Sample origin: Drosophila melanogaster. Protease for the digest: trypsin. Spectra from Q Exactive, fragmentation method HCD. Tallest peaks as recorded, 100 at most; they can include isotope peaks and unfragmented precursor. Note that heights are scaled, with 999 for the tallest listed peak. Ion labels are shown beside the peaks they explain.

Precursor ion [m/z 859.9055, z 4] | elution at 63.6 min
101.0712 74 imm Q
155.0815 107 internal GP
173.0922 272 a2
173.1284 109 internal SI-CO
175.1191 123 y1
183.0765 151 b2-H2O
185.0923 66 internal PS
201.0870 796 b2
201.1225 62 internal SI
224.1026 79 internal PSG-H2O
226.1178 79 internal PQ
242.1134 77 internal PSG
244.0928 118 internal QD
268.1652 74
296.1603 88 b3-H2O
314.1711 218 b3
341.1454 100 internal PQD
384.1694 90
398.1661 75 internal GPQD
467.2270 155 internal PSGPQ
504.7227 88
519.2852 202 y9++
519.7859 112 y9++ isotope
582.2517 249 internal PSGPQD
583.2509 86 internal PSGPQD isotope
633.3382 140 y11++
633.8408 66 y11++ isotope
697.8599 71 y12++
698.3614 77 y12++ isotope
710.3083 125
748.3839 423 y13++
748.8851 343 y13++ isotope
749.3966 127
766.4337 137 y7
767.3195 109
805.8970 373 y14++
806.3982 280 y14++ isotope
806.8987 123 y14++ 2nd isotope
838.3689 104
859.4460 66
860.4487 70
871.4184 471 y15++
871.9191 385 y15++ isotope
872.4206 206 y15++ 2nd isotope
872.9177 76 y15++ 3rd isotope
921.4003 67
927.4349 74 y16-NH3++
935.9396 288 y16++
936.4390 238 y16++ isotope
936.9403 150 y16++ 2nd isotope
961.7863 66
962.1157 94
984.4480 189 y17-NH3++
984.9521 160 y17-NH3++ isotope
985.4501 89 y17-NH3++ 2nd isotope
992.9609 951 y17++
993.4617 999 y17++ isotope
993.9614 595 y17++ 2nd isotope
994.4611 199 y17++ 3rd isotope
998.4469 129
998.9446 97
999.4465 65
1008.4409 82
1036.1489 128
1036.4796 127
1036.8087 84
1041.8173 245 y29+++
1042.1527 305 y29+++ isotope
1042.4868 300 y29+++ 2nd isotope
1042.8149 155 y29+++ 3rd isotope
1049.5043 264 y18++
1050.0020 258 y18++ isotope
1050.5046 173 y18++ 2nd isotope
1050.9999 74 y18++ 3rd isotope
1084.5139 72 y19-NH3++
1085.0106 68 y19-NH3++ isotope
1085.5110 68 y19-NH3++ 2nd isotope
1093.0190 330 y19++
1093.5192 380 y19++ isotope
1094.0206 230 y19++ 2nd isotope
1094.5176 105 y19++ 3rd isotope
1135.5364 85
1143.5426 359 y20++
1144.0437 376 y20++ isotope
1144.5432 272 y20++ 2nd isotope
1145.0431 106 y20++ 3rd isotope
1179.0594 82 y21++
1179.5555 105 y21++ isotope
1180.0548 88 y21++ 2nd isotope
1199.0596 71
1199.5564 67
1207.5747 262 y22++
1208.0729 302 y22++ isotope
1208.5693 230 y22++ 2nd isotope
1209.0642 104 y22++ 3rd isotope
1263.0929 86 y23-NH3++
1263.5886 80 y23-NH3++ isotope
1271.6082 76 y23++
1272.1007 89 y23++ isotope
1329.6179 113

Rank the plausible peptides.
{"EALPSGPQDQGATSINEMDTELDRDAQAIHAR": "99%"}

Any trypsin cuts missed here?
Count: 1. Location: after R24.

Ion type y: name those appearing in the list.
y1, y7, y9, y11, y12, y13, y14, y15, y16, y17, y18, y19, y20, y21, y22, y23 and y29.